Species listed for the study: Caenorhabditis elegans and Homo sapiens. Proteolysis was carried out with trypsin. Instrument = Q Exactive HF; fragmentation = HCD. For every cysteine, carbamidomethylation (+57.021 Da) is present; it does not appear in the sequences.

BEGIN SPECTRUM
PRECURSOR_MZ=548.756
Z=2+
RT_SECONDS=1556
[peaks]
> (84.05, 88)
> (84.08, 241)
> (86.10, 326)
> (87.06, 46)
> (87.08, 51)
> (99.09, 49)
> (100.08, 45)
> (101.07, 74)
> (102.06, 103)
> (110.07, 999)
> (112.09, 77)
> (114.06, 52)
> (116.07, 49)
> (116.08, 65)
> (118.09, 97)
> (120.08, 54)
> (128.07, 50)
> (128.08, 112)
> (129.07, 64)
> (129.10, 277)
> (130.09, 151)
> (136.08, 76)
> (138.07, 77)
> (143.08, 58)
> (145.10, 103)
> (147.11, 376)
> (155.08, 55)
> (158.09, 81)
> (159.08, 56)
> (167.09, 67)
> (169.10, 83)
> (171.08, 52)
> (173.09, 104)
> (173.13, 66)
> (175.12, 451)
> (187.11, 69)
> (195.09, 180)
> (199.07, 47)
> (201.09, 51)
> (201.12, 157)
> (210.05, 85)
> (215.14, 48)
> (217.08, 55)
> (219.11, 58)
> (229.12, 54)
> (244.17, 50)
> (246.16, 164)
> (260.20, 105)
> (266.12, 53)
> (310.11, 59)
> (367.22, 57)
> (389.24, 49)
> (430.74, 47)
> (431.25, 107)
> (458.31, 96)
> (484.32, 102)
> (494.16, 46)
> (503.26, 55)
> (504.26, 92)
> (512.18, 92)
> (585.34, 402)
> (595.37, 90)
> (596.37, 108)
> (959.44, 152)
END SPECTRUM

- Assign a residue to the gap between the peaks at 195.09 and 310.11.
  For a gap of 115.02, the match is aspartate (D), with residue mass 115.03.

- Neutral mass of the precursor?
  First m/z − 1.00728, then × 2: 1095.497 Da.

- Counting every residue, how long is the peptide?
  10 residues long.

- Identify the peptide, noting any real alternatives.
  HGDSDPLEAR [confident]

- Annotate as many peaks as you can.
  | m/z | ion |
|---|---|
| 175.12 | y1 +R |
| 246.16 | y2 +A |
| 585.34 | y5 +PLE |
| 959.44 | y9 |
| 195.09 | b2 +HG |
| 310.11 | b3 +D |
| 512.18 | b5 +SD |
| 158.09 | y1-NH3 |
| 494.16 | b5-H2O |
| 167.09 | a2 |
| 173.09 | internal EA-CO |
| 201.09 | internal EA |
| 84.05 | immonium E-H2O |
| 86.10 | immonium L/I |
| 102.06 | immonium E |
| 110.07 | immonium H |
| 112.09 | immonium R-NH3 |

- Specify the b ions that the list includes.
  b2, b3 and b5.

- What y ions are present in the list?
  y1, y2, y5 and y9.

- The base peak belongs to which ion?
  At m/z 110.07 the ion is immonium H, which denotes the immonium ion of histidine.